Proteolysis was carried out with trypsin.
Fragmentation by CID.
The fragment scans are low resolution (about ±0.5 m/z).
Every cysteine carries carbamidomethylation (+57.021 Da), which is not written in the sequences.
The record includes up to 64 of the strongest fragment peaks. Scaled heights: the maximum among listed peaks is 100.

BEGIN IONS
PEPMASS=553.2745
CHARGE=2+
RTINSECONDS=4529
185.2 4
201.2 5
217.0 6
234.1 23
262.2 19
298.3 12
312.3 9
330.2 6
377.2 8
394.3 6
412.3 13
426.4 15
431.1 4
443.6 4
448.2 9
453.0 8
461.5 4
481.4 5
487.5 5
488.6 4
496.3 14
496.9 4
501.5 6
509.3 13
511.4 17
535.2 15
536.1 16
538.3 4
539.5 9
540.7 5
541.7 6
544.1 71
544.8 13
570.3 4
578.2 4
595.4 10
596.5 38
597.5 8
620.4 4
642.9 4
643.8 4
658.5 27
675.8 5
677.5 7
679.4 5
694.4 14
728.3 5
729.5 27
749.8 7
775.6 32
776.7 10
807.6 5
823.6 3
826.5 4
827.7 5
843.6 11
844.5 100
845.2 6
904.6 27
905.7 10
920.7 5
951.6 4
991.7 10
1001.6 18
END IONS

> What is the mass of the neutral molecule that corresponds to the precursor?
By the relation M = (m/z − 1.00728) × 2, M is 1104.534 Da.

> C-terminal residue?
Lysine, K.

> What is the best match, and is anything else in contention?
NFDAFVEQK(+8) - confident

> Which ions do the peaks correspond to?
412.3: y3
511.4: y4
658.5: y5
729.5: y6
844.5: y7
991.7: y8
496.3: y8(2+)
262.2: b2
377.2: b3
448.2: b4
595.4: b5
694.4: b6
823.6: b7
951.6: b8
394.3: y3-H2O
826.5: y7-H2O
677.5: b6-NH3
234.1: a2
544.1: parent-H2O(2+)

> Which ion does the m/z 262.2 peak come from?
Identity of m/z 262.2: b2 - the first 2 residues (NF), charge 1+.